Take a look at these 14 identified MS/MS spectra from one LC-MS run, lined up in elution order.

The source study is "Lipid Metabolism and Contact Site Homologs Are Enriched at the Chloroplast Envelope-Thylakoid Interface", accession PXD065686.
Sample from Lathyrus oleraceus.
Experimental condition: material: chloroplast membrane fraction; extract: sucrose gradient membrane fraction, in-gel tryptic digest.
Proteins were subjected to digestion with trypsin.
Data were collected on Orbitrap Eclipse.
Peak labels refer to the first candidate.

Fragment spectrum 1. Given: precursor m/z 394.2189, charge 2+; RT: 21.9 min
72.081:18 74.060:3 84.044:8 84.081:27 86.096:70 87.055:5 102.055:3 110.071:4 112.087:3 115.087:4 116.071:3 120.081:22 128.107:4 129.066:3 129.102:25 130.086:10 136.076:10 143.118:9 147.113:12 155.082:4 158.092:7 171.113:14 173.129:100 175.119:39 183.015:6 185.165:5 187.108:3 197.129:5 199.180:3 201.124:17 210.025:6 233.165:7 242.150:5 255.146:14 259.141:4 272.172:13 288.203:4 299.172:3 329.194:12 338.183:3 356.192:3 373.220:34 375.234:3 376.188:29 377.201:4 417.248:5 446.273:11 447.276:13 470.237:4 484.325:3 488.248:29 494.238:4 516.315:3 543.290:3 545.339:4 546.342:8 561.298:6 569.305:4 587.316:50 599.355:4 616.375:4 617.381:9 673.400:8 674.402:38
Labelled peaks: 175.119: y1 +R; 272.172: y2 +P; 373.220: y3 +T; 488.248: y4 +D; 587.316: y5 +V; 201.124: b2 +SL; 158.092: y1-NH3; 255.146: y2-NH3; 356.192: y3-NH3; 470.237: y4-H2O; 569.305: y5-H2O; 173.129: a2; 72.081: immonium V; 74.060: immonium T; 86.096: immonium L/I; 112.087: immonium R-NH3
Peptide: SLVDTPR
Certainty: 99%
Mass error: -0.4 ppm
Taxon: Pisum sativum
Neutral mass: 786.423 Da
Likely co-fragmented peptide: IGAVAVTR (2+), giving 171.113: b2; 242.150: b3; 375.234: y3; 446.273: y4; 545.339: y5; 616.375: y6; 673.400: y7

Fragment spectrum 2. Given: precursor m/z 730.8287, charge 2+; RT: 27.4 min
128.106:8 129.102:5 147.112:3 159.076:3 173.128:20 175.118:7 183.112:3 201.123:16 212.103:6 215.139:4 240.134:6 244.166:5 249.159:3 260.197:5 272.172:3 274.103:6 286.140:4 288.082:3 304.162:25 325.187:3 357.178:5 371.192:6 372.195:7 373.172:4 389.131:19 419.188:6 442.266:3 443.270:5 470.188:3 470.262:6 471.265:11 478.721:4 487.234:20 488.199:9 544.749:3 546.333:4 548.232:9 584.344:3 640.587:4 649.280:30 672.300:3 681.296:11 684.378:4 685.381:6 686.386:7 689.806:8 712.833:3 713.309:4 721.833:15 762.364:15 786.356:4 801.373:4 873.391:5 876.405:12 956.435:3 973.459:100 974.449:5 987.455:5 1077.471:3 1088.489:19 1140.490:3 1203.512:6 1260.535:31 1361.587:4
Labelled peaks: 175.118: y1 +R; 304.162: y2 +E; 419.188: y3 +D; 548.232: y4 +E; 649.280: y5 +T; 762.364: y6 +L; 876.405: y7 +N; 973.459: y8 +P; 487.234: y8²⁺; 1088.489: y9 +D; 544.749: y9²⁺; 1203.512: y10 +D; 1260.535: y11 +G; 1361.587: y12 +T; 681.296: y12²⁺; 201.123: b2 +VT; 373.172: b4 +GD; 488.199: b5 +D; 956.435: y8-NH3; 478.721: y8-NH3²⁺; 183.112: b2-H2O; 240.134: b3-H2O; 470.188: b5-H2O; 173.128: a2; 159.076: TG internal; 212.103: PN internal; 215.139: LT internal; 274.103: TGD internal; 288.082: GDD internal; 325.187: PNL internal; 389.131: TGDD internal
Peptide: VTGDDPNLTEDER
Certainty: 99%
Mass error: +0.1 ppm
Taxon: Pisum sativum
Neutral mass: 1459.643 Da

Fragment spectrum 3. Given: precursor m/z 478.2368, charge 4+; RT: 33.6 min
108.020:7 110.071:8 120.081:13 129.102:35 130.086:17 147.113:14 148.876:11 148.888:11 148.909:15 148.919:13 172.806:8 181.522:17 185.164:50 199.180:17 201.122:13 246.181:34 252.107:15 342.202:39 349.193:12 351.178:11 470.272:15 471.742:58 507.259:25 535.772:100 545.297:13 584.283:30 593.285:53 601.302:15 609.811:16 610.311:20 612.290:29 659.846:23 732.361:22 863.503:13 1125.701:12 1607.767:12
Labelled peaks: 470.272: y4; 342.202: y6²⁺ +GR; 471.742: y9²⁺ +GSD; 507.259: y10²⁺ +A; 535.772: y11²⁺ +G; 593.285: y12²⁺ +D; 252.107: b3 +GGH; 351.178: b4 +V; 612.290: b6 +FN; 584.283: y12-H2O²⁺; 110.071: immonium H; 120.081: immonium F
Peptide: GGHVFNIDGAGSDGRPTPR
Certainty: 99%
Mass error: -0.5 ppm
Taxon: Pisum sativum
Neutral mass: 1908.918 Da

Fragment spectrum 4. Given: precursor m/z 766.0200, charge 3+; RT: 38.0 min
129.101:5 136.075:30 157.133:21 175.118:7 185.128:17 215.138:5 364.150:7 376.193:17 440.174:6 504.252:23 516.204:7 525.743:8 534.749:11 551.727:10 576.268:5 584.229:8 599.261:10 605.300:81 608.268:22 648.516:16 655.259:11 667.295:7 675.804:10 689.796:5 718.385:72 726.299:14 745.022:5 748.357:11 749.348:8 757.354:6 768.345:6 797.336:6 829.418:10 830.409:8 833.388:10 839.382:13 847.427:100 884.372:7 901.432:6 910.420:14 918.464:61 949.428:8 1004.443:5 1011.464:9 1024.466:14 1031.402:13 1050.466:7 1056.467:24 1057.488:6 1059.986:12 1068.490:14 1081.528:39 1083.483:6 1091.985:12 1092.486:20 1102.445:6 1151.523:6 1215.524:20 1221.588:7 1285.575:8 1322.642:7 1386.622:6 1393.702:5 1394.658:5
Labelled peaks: 175.118: y1 +R; 376.193: y3 +SN; 504.252: y4 +Q; 605.300: y5 +T; 718.385: y6 +L; 847.427: y7 +E; 918.464: y8 +A; 1081.528: y9 +Y; 1285.575: y11 +GM[Oxidation]; 1386.622: y12 +T; 833.388: y15²⁺ +HAA; 1056.467: y19²⁺; 1091.985: y20²⁺ +A; 185.128: b2 +IA; 768.345: b7; 839.382: b8 +A; 910.420: b9 +A; 1011.464: b10 +T; 1068.490: b11 +G; 534.749: b11²⁺; 1215.524: b12 +M[Oxidation]; 608.268: b12²⁺; 689.796: b13²⁺ +Y; 1004.443: b19²⁺; 829.418: y7-H2O; 901.432: y8-NH3; 1221.588: y11-CH4SO; 1322.642: y12-CH4SO; 1024.466: y19-CH4SO²⁺; 1059.986: y20-CH4SO²⁺; 525.743: b11-H2O²⁺; 1151.523: b12-CH4SO; 599.261: b12-H2O²⁺; 157.133: a2; 215.138: LT internal; 364.150: YAE internal; 440.174: C[Carbamidomethyl]AHA internal; 136.075: immonium Y; 1092.486: y20²⁺ isotope
Peptide: IASQC[Carbamidomethyl]AHAATGM[Oxidation]YAELTQSNR
Certainty: 99%
Mass error: +0.4 ppm
Taxon: Pisum sativum
Neutral mass: 2295.038 Da

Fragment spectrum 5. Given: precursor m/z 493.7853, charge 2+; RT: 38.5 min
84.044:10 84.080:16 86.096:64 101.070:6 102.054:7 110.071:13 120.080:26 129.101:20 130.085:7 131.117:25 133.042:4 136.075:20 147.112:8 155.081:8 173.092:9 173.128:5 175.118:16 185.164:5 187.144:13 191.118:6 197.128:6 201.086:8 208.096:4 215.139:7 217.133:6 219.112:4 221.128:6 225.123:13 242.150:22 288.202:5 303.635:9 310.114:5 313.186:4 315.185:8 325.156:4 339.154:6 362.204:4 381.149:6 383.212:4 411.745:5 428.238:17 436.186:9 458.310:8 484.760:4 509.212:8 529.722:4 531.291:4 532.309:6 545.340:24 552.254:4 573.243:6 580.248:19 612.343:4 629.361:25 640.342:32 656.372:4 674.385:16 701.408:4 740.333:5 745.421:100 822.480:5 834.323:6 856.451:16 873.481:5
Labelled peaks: 175.118: y1 +R; 288.202: y2 +L; 458.310: y4 +GL; 545.340: y5 +S; 674.385: y6 +E; 745.421: y7 +A; 873.481: y8 +Q; 242.150: b2 +LQ; 313.186: b3 +A; 656.372: y6-H2O; 856.451: y8-NH3; 428.238: y8-H2O²⁺; 225.123: b2-NH3; 173.092: AE-CO internal; 201.086: AE internal; 84.044: immonium E-H2O; 86.096: immonium L/I; 101.070: immonium Q; 102.054: immonium E
Peptide: LQAESGLLR
Certainty: 99%
Mass error: +0.4 ppm
Neutral mass: 985.556 Da
Likely co-fragmented peptide: VTREPGPLPGINTK (3+), giving 147.112: y1; 362.204: y3; 532.309: y5; 629.361: y6; 640.342: b6

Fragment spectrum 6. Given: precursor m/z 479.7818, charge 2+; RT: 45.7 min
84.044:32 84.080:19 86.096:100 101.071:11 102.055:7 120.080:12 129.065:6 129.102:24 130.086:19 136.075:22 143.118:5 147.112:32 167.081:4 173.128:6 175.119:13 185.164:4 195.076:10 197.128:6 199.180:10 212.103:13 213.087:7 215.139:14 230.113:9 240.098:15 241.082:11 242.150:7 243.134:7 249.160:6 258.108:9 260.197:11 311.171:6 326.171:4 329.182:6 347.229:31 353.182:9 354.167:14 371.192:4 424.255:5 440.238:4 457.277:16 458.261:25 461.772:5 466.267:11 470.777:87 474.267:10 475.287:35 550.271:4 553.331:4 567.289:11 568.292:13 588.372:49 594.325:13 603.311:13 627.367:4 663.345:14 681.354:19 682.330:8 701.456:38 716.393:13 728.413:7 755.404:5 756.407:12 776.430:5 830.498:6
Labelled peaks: 147.112: y1 +K; 260.197: y2 +L; 347.229: y3 +S; 475.287: y4 +Q; 588.372: y5 +L; 701.456: y6 +L; 830.498: y7 +E; 258.108: b2 +QE; 371.192: b3 +L; 129.102: y1-H2O; 130.086: y1-NH3; 457.277: y4-H2O; 458.261: y4-NH3; 240.098: b2-H2O; 241.082: b2-NH3; 353.182: b3-H2O; 354.167: b3-NH3; 466.267: b4-H2O; 594.325: b5-H2O; 681.354: b6-H2O; 101.071: a1; 230.113: a2; 470.777: parent-H2O²⁺; 215.139: EL-CO internal; 242.150: LQ internal; 243.134: EL internal; 311.171: LQS-H2O internal; 329.182: LQS internal; 84.044: immonium E-H2O; 84.080: immonium K-NH3; 86.096: immonium L/I; 102.055: immonium E
Peptide: QELLQSLK
Certainty: 99%
Mass error: -0.5 ppm
Neutral mass: 957.549 Da

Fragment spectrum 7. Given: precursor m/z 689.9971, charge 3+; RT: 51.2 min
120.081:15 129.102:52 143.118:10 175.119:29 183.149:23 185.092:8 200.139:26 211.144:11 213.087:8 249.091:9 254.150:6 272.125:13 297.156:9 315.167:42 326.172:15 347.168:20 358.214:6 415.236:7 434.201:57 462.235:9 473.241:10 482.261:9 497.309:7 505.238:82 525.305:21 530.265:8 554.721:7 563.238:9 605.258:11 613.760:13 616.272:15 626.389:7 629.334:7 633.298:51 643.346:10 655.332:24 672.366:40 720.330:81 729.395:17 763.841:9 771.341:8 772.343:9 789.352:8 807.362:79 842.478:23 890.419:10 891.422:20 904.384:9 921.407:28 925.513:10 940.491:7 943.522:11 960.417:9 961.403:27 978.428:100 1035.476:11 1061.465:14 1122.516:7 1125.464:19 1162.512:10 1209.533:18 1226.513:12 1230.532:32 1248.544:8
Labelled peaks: 175.119: y1 +R; 347.168: y3 +GD; 434.201: y4 +S; 505.238: y5 +A; 633.298: y6 +Q; 720.330: y7 +S; 807.362: y8 +S; 921.407: y9 +N; 978.428: y10 +G; 1125.464: y11 +M[Oxidation]; 563.238: y11²⁺; 1226.513: y12 +T; 613.760: y12²⁺; 772.343: y15²⁺ +FGL; 200.139: b2 +AK; 315.167: b3 +D; 525.305: b5 +PI; 729.395: b7 +FG; 842.478: b8 +L; 943.522: b9 +T; 616.272: y6-NH3; 789.352: y8-H2O; 904.384: y9-NH3; 960.417: y10-H2O; 961.403: y10-NH3; 1061.465: y11-CH4SO; 554.721: y11-NH3²⁺; 1162.512: y12-CH4SO; 763.841: y15-NH3²⁺; 297.156: b3-H2O; 254.150: b5-H2O²⁺; 925.513: b9-H2O; 497.309: a5; 183.149: PI-CO internal; 185.092: DP-CO internal; 211.144: PI internal; 213.087: DP internal; 249.091: TM[Oxidation] internal; 326.172: DPI internal; 358.214: PIF internal; 415.236: PIFG internal; 473.241: DPIF internal; 120.081: immonium F
Peptide: AKDPIFGLTM[Oxidation]GNSSQASGDR
Certainty: 99%
Mass error: +0.2 ppm
Taxon: Pisum sativum
Neutral mass: 2066.969 Da

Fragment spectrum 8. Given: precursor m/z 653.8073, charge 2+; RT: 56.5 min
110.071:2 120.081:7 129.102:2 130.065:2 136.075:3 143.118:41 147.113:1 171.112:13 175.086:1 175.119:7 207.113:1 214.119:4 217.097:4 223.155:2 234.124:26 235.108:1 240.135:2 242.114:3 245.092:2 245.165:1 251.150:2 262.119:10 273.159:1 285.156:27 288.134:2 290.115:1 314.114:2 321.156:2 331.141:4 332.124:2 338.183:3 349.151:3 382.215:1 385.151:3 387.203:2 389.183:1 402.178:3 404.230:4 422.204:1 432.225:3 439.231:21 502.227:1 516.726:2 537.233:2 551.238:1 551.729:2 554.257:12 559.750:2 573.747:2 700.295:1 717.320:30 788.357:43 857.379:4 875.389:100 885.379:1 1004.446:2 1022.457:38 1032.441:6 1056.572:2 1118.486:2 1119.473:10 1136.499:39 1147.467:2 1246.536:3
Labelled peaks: 175.119: y1 +R; 338.183: y2 +Y; 439.231: y3 +T; 554.257: y4 +D; 717.320: y5 +Y; 788.357: y6 +A; 875.389: y7 +S; 1022.457: y8 +F; 1136.499: y9 +N; 171.112: b2 +AV; 285.156: b3 +N; 432.225: b4 +F; 321.156: y2-NH3; 422.204: y3-NH3; 537.233: y4-NH3; 700.295: y5-NH3; 857.379: y7-H2O; 1004.446: y8-H2O; 1118.486: y9-H2O; 1119.473: y9-NH3; 559.750: y9-H2O²⁺; 502.227: b5-NH3; 143.118: a2; 404.230: a4; 207.113: FS-CO internal; 214.119: VN internal; 217.097: FS-H2O internal; 234.124: NF-CO internal; 235.108: FS internal; 262.119: NF internal; 331.141: NFS-H2O internal; 349.151: NFS internal; 120.081: immonium F; 136.075: immonium Y
Peptide: AVNFSAYDTYR
Certainty: 99%
Mass error: +0.8 ppm
Taxon: Pisum sativum
Neutral mass: 1305.600 Da

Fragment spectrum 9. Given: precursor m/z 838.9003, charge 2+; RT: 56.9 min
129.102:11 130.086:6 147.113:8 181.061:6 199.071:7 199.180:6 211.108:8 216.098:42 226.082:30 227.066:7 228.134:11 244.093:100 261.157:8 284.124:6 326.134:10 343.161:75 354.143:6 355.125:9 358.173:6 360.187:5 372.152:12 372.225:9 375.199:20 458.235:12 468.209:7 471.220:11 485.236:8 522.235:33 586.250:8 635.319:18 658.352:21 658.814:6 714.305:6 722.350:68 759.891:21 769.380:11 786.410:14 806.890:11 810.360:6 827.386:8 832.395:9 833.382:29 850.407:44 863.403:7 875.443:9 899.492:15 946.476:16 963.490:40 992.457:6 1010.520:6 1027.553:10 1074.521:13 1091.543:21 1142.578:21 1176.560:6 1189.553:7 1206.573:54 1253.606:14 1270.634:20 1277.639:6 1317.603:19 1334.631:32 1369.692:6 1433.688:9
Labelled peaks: 147.113: y1 +K; 261.157: y2 +N; 375.199: y3 +N; 522.235: y4 +M[Oxidation]; 635.319: y5 +L; 722.350: y6 +S; 850.407: y7 +Q; 963.490: y8 +L; 1091.543: y9 +Q; 1206.573: y10 +D; 1334.631: y11 +Q; 1433.688: y12 +V; 244.093: b2 +NE; 343.161: b3 +V; 471.220: b4 +Q; 586.250: b5 +D; 714.305: b6 +Q; 827.386: b7 +L; 129.102: y1-H2O; 130.086: y1-NH3; 358.173: y3-NH3; 458.235: y4-CH4SO; 658.352: y6-CH4SO; 786.410: y7-CH4SO; 832.395: y7-H2O; 833.382: y7-NH3; 899.492: y8-CH4SO; 946.476: y8-NH3; 1027.553: y9-CH4SO; 1074.521: y9-NH3; 1142.578: y10-CH4SO; 1189.553: y10-NH3; 1270.634: y11-CH4SO; 1317.603: y11-NH3; 658.814: y11-H2O²⁺; 226.082: b2-H2O; 227.066: b2-NH3; 326.134: b3-NH3; 810.360: b7-NH3; 216.098: a2; 228.134: VQ internal; 372.152: QDQ internal; 485.236: QDQL internal
Peptide: NEVQDQLQSLM[Oxidation]NNK
Certainty: 99%
Mass error: +1.5 ppm
Taxon: Pisum sativum
Neutral mass: 1675.786 Da

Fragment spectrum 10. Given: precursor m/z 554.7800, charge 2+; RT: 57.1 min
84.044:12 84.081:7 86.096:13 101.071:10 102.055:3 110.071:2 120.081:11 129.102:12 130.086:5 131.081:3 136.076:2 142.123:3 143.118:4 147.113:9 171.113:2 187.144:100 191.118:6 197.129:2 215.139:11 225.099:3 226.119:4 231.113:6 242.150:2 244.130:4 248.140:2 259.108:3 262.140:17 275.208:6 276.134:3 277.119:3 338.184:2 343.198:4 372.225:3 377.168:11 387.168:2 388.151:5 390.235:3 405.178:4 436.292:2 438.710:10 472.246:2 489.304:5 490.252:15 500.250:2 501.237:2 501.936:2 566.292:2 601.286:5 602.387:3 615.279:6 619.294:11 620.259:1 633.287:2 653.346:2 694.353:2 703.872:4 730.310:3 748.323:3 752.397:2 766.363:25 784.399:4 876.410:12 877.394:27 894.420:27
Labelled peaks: 147.113: y1 +K; 262.140: y2 +D; 377.168: y3 +D; 490.252: y4 +L; 619.294: y5 +E; 766.363: y6 +F; 894.420: y7 +Q; 215.139: b2 +TI; 343.198: b3 +Q; 129.102: y1-H2O; 130.086: y1-NH3; 244.130: y2-H2O; 472.246: y4-H2O; 601.286: y5-H2O; 876.410: y7-H2O; 877.394: y7-NH3; 438.710: y7-H2O²⁺; 197.129: b2-H2O; 187.144: a2; 242.150: IQ internal; 248.140: QF-CO internal; 259.108: FE-H2O internal; 276.134: QF internal; 277.119: FE internal; 387.168: QFE-H2O internal; 405.178: QFE internal; 84.044: immonium E-H2O; 84.081: immonium K-NH3; 86.096: immonium L/I; 101.071: immonium Q; 102.055: immonium E; 120.081: immonium F
Peptide: TIQFELDDK
Certainty: 99%
Mass error: +0.6 ppm
Taxon: Pisum sativum
Neutral mass: 1107.545 Da
Likely co-fragmented peptide: AFSHLLDM[Oxidation]ELVDKK (3+), giving 275.208: y2; 390.235: y3; 489.304: y4; 602.387: y5; 784.399: b7

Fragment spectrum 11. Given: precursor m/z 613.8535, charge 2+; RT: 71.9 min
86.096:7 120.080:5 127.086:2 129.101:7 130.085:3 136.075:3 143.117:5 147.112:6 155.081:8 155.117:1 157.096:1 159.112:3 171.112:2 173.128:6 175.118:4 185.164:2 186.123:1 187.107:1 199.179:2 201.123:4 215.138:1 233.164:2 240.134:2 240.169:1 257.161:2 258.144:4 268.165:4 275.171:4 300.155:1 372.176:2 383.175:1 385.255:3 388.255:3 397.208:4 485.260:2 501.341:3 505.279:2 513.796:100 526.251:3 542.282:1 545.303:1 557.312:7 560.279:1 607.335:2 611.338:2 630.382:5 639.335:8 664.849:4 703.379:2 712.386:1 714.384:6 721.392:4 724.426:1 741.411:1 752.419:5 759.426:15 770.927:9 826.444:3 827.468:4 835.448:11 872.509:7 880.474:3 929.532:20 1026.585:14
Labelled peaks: 147.112: y1 +K; 275.171: y2 +Q; 388.255: y3 +I; 501.341: y4 +L; 630.382: y5 +E; 759.426: y6 +E; 872.509: y7 +I; 929.532: y8 +G; 1026.585: y9 +P; 513.796: y9²⁺; 557.312: y10²⁺ +S; 201.123: b2 +LS; 129.101: y1-H2O; 130.085: y1-NH3; 257.161: y2-H2O; 258.144: y2-NH3; 741.411: y6-H2O; 505.279: y9-NH3²⁺; 173.128: a2; 127.086: PG-CO internal; 143.117: GI-CO internal; 155.081: PG internal; 171.112: GI internal; 268.165: PGI internal; 300.155: GIE internal; 372.176: IEE internal; 397.208: PGIE internal; 485.260: IEEL internal; 526.251: PGIEE internal; 639.335: PGIEEL internal; 86.096: immonium L/I
Peptide: LSPGIEELIQK
Certainty: 99%
Mass error: +0.5 ppm
Taxon: Pisum sativum
Neutral mass: 1225.692 Da

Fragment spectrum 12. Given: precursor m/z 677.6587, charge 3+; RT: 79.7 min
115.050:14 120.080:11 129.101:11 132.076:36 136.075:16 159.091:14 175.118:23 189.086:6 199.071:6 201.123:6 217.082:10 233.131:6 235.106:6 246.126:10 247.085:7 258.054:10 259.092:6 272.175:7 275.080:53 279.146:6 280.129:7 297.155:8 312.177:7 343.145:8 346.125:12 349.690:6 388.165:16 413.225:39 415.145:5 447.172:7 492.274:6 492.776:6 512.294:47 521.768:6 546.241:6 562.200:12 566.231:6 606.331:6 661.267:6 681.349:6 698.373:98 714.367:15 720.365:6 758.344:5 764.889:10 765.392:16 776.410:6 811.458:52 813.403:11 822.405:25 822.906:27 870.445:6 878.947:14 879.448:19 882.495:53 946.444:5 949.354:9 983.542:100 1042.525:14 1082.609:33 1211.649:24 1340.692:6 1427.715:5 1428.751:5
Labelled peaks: 175.118: y1 +R; 312.177: y2 +H; 413.225: y3 +T; 512.294: y4 +V; 698.373: y5 +W; 349.690: y5²⁺; 811.458: y6 +L; 882.495: y7 +A; 983.542: y8 +T; 492.274: y8²⁺; 1082.609: y9 +V; 1211.649: y10 +E; 606.331: y10²⁺; 1340.692: y11 +E; 1427.715: y12 +S; 714.367: y12²⁺; 764.889: y13²⁺ +T; 822.405: y14²⁺ +D; 878.947: y15²⁺ +L; 275.080: b2 +NC[Carbamidomethyl]; 388.165: b3 +L; 949.354: b8; 681.349: y5-NH3; 813.403: y14-H2O²⁺; 258.054: b2-NH3; 247.085: a2; 189.086: TS internal; 199.071: DT-H2O internal; 201.123: VT internal; 217.082: DT internal; 259.092: EE internal; 346.125: SEE internal; 447.172: TSEE internal; 159.091: immonium W; 492.776: y8²⁺ isotope; 765.392: y13²⁺ isotope; 822.906: y14²⁺ isotope; 879.448: y15²⁺ isotope
Peptide: NC[Carbamidomethyl]LDTSEEVTALWVTHR
Certainty: 99%
Mass error: +0.8 ppm
Taxon: Pisum sativum
Neutral mass: 2029.954 Da

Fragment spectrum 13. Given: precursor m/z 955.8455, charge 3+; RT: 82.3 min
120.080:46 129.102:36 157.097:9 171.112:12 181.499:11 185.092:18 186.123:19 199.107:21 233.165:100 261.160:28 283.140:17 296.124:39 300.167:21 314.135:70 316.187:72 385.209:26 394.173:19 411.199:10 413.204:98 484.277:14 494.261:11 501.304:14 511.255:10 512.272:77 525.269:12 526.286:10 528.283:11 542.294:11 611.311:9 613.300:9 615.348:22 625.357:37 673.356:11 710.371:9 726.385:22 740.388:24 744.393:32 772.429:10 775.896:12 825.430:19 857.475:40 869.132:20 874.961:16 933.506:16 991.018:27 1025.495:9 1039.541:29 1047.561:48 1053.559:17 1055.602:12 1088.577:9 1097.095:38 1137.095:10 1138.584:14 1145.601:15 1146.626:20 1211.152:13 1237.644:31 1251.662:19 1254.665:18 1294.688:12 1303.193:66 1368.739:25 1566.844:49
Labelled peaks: 316.187: y3 +PTV; 501.304: y5 +GK; 615.348: y6 +N; 744.393: y7 +E; 857.475: y8 +I; 1368.739: y13; 1566.844: y15 +PT; 933.506: y18²⁺ +NGK; 991.018: y19²⁺ +D; 1047.561: y20²⁺ +I; 1097.095: y21²⁺ +V; 1146.626: y22²⁺ +V; 1211.152: y23²⁺ +E; 1254.665: y24²⁺ +S; 1303.193: y25²⁺ +P; 869.132: y25³⁺; 261.160: b2 +IF; 673.356: b6; 772.429: b7 +V; 484.277: y5-NH3; 726.385: y7-H2O; 1088.577: y21-NH3²⁺; 1294.688: y25-NH3²⁺; 233.165: a2; 157.097: PS-CO internal; 171.112: PT-CO internal; 185.092: PS internal; 186.123: GK internal; 199.107: PT internal; 296.124: PSE-H2O internal; 300.167: NGK internal; 314.135: PSE internal; 413.204: PSEV internal; 512.272: PSEVV internal; 625.357: PSEVVI internal; 120.080: immonium F
Peptide: IFPSEVVIDNGKPTPSEVVIENGKPTV
Certainty: 99%
Mass error: -0.9 ppm
Taxon: Pisum sativum
Neutral mass: 2864.515 Da

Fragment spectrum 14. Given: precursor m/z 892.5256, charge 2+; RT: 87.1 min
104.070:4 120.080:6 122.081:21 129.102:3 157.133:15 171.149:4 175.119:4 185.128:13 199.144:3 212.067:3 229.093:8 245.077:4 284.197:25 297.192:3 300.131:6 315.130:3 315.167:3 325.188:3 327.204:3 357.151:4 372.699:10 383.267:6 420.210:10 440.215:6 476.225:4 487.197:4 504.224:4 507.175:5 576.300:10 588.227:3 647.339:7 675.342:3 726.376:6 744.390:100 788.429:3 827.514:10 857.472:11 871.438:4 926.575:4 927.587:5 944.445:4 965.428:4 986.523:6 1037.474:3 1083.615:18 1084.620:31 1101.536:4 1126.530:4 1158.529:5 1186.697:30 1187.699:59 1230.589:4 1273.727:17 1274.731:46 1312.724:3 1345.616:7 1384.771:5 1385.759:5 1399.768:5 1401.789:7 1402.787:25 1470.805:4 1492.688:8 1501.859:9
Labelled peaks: 175.119: y1 +R; 827.514: y7; 926.575: y8 +V; 1186.697: y10 +PY; 1273.727: y11 +S; 1401.789: y12 +Q; 185.128: b2 +AI; 284.197: b3 +V; 383.267: b4 +V; 1384.771: y12-NH3; 157.133: a2; 315.167: VQS internal; 327.204: VVQ internal
Peptide: AIVVQSPYVAQVQLLR
Certainty: 99%
Mass error: +0.6 ppm
Taxon: Pisum sativum
Neutral mass: 1783.037 Da